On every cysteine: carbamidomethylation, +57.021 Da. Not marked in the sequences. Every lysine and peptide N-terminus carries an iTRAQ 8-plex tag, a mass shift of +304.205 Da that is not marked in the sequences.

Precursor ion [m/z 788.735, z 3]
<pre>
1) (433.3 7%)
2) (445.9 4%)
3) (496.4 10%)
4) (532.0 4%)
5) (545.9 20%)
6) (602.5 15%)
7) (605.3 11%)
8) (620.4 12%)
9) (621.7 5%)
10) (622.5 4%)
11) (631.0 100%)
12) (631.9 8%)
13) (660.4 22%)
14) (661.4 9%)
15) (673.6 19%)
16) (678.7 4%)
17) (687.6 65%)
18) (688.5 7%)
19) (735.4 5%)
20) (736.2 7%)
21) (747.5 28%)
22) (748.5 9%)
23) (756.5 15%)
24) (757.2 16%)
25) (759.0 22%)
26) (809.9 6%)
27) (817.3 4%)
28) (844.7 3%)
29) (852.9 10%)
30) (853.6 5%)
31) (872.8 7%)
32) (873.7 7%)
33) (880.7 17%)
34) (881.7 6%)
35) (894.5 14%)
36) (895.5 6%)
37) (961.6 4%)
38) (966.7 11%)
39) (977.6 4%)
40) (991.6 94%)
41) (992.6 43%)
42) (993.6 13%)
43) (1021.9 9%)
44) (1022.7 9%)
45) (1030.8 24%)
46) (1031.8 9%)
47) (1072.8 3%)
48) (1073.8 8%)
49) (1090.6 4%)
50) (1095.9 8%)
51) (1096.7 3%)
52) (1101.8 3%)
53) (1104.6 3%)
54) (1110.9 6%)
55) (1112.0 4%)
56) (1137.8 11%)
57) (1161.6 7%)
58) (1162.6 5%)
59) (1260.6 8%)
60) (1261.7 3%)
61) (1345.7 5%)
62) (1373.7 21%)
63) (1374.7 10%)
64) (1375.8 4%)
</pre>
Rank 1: QGDREAELGLPFSPLCDR
Estimated probability: 99%
Other candidates: none
PTMs: only the fixed ones | Chemical formula: C94[13C]7H162N29[15N]O33S | Matched intensity: 68% | Backbone bonds with an ion: 12 of 17 | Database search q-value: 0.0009 | Neutral mass: 2363.183 Da | Order not shown by the fragments: G2-D3, R4-E5, P14-D17
Identified fragments: b1 = 433.3 | b5²⁺ = 445.9 | y8²⁺ = 496.4 | b7²⁺ = 545.9 | b8²⁺ = 602.5 | b3 = 605.3 | b9²⁺ = 631.0 | y5 = 660.4 | y5 M+1 = 661.4 | b10²⁺ = 687.6 | b11²⁺ = 736.2 | y6 = 747.5 | y6 M+1 = 748.5 | b13²⁺ = 852.9 | y15²⁺ = 880.7 | y7 = 894.5 | y7 M+1 = 895.5 | b6 = 961.6 | y17²⁺ = 966.7 | y8 = 991.6 | y8 M+1 = 992.6 | b7 = 1090.6 | b17²⁺ = 1095.9 | y9 = 1104.6 | y10 = 1161.6 | y10 M+1 = 1162.6 | b9 = 1260.6 | b9 M+1 = 1261.7 | b10 = 1373.7 | b10 M+1 = 1374.7

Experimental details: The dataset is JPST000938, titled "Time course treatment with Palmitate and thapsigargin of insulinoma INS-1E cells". This sample is of Rattus rattus origin. Sample details: material: INS-1E insulinoma cells; strain: INS-1E. Enzyme used for proteolysis: trypsin. Instrument = LTQ Orbitrap Velos; fragmentation = CID. MS2 resolution: low (0.5 m/z tolerance).